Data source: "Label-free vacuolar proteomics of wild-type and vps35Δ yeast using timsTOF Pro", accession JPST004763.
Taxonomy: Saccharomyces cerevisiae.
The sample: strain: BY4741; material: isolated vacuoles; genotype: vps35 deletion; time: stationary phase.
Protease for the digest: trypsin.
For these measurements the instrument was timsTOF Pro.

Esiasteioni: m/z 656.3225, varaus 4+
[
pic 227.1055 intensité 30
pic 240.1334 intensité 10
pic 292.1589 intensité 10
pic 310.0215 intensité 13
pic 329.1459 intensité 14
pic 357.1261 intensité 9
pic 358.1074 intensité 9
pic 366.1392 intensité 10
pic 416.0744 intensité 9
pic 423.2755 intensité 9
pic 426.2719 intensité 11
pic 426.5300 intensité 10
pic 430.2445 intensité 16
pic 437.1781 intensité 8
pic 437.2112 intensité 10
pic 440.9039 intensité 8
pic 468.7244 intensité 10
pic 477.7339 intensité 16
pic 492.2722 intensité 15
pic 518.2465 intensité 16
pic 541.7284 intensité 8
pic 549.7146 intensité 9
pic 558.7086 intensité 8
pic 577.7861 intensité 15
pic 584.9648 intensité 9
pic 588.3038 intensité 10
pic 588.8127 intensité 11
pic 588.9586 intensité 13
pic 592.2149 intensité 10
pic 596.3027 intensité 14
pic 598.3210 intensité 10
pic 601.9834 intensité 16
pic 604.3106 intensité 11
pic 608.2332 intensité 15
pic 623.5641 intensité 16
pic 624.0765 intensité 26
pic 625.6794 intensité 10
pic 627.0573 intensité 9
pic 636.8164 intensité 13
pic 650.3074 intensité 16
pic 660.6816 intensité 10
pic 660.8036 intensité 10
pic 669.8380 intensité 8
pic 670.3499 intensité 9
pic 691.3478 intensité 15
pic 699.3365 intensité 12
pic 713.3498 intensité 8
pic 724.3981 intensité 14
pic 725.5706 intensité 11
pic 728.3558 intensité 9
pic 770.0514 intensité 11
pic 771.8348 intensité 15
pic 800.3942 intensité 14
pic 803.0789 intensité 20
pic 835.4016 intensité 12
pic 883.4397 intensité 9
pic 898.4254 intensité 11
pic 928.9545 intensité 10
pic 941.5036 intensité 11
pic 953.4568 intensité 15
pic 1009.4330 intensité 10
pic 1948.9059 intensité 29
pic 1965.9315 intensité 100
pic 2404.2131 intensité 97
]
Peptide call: MSPEQALLSLHADYIGGDTANYKK - very likely
Molecular formula: C115H180N30O38S; Calculated monoisotopic mass: 2621.2796 Da; Share of listed intensity explained: 27%; Bond coverage: 7 of 23; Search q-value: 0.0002; Protein: 1,3-beta-glucan synthase component GSC2 (GSC2, P40989); Location: 219-242; Order not fixed by the main ion series: P3-L8, S9-L10, A12-I15, G16-D18, T19-K24
Identified fragments:
[
pic 227.1055 intensité 30 = n/a
pic 240.1334 intensité 10 = n/a
pic 292.1589 intensité 10 = n/a
pic 310.0215 intensité 13 = n/a
pic 329.1459 intensité 14 = int EQA
pic 357.1261 intensité 9 = n/a
pic 358.1074 intensité 9 = n/a
pic 366.1392 intensité 10 = n/a
pic 416.0744 intensité 9 = n/a
pic 423.2755 intensité 9 = n/a
pic 426.2719 intensité 11 = int QALL
pic 426.5300 intensité 10 = n/a
pic 430.2445 intensité 16 = n/a
pic 437.1781 intensité 8 = n/a
pic 437.2112 intensité 10 = int LHAD
pic 440.9039 intensité 8 = n/a
pic 468.7244 intensité 10 = y9-NH3++
pic 477.7339 intensité 16 = n/a
pic 492.2722 intensité 15 = n/a
pic 518.2465 intensité 16 = y14+++
pic 541.7284 intensité 8 = n/a
pic 549.7146 intensité 9 = n/a
pic 558.7086 intensité 8 = n/a
pic 577.7861 intensité 15 = n/a
pic 584.9648 intensité 9 = y16+++
pic 588.3038 intensité 10 = n/a
pic 588.8127 intensité 11 = n/a
pic 588.9586 intensité 13 = n/a
pic 592.2149 intensité 10 = n/a
pic 596.3027 intensité 14 = n/a
pic 598.3210 intensité 10 = n/a
pic 601.9834 intensité 16 = n/a
pic 604.3106 intensité 11 = b11++
pic 608.2332 intensité 15 = n/a
pic 623.5641 intensité 16 = y23++++
pic 624.0765 intensité 26 = n/a
pic 625.6794 intensité 10 = n/a
pic 627.0573 intensité 9 = n/a
pic 636.8164 intensité 13 = n/a
pic 650.3074 intensité 16 = n/a
pic 660.6816 intensité 10 = n/a
pic 660.8036 intensité 10 = n/a
pic 669.8380 intensité 8 = n/a
pic 670.3499 intensité 9 = n/a
pic 691.3478 intensité 15 = n/a
pic 699.3365 intensité 12 = y13-H2O++
pic 713.3498 intensité 8 = n/a
pic 724.3981 intensité 14 = y6
pic 725.5706 intensité 11 = n/a
pic 728.3558 intensité 9 = n/a
pic 770.0514 intensité 11 = n/a
pic 771.8348 intensité 15 = n/a
pic 800.3942 intensité 14 = n/a
pic 803.0789 intensité 20 = n/a
pic 835.4016 intensité 12 = b15++
pic 883.4397 intensité 9 = b17-H2O++
pic 898.4254 intensité 11 = n/a
pic 928.9545 intensité 10 = n/a
pic 941.5036 intensité 11 = n/a
pic 953.4568 intensité 15 = y9
pic 1009.4330 intensité 10 = n/a
pic 1948.9059 intensité 29 = n/a
pic 1965.9315 intensité 100 = n/a
pic 2404.2131 intensité 97 = y22
]